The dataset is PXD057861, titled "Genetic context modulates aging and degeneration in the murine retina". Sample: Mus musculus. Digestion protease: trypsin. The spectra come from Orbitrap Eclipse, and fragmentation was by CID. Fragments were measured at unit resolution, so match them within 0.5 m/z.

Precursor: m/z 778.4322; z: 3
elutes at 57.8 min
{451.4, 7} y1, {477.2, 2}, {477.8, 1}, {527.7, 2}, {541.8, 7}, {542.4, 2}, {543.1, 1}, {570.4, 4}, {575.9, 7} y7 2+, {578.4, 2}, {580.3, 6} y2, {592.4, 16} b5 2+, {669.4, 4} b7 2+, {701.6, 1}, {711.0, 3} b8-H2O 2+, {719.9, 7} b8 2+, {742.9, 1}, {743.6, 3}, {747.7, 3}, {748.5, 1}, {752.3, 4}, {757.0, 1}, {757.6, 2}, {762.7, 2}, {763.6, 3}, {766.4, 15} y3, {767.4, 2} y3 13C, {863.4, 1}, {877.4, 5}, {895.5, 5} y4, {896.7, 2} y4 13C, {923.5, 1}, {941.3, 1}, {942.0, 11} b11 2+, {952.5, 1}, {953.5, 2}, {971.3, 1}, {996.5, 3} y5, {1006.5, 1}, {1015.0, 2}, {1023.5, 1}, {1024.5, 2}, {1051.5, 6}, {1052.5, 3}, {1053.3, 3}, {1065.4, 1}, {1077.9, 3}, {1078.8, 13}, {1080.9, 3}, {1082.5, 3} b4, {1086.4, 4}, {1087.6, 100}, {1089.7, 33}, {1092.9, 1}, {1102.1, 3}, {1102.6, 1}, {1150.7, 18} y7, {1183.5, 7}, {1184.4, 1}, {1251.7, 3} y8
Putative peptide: [TMTpro]-SK[TMTpro]EETPGTEWEK[TMTpro] (0.99)
PTMs: a TMTpro tag on the N-terminus, a TMTpro tag on K2 and a TMTpro tag on K12
Elemental formula: C85[13C]21H168N18[15N]6O33
Precursor error: +0.7 ppm
Intensity explained: 31%
Organism: Mus musculus
Neutral mass: 2332.275 Da
Termini: one end was not made by the enzyme